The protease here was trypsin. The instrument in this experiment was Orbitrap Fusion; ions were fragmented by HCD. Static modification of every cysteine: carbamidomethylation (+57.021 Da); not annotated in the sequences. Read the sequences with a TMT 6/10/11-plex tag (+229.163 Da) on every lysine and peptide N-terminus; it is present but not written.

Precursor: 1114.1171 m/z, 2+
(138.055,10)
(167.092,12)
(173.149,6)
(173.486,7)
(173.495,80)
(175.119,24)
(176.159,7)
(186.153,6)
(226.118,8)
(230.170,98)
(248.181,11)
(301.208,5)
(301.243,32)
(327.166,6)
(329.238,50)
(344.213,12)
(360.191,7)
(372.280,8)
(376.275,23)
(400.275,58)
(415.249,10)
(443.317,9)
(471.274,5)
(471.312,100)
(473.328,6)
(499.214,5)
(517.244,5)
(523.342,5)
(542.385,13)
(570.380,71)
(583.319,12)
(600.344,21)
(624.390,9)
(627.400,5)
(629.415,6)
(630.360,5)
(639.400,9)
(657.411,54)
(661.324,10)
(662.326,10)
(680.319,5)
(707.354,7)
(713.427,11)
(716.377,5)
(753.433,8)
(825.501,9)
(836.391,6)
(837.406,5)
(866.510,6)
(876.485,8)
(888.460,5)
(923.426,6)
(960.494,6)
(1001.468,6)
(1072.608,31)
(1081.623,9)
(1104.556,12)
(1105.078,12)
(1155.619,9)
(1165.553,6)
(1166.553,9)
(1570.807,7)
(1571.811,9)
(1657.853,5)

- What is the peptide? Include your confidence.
    VAAVSPAGSGEPVYLPQTVR | 0.99

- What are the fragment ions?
  175.12 y1; 226.12 PQ internal; 230.17 tag ion; 301.24 a1; 327.17 PQT internal; 329.24 b1; 360.19 PVY internal; 372.28 a2; 400.28 b2; 443.32 a3; 471.31 b3; 499.21 PAGSGE internal; 542.39 a4; 570.38 b4; 583.32 y5-NH3; 600.34 y5; 629.42 a5; 639.40 b5-H2O; 657.41 b5; 713.43 y6; 825.50 b7; 876.49 y7; 1072.61 y9; 1155.62 b11; 1570.81 y15; 1571.81 y15 isotope; 1657.85 y16

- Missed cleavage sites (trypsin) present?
  No site was missed.

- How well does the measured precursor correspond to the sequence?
  The calculated m/z equals 1114.1178; accordingly, the error equals -0.7 ppm.

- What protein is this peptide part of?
  Obscurin (OBSCN, A0A8W4FKS7), residues 5230 to 5249 (shared; other genes: 8).

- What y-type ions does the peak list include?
  y1, y5, y6, y7, y9, y15 and y16.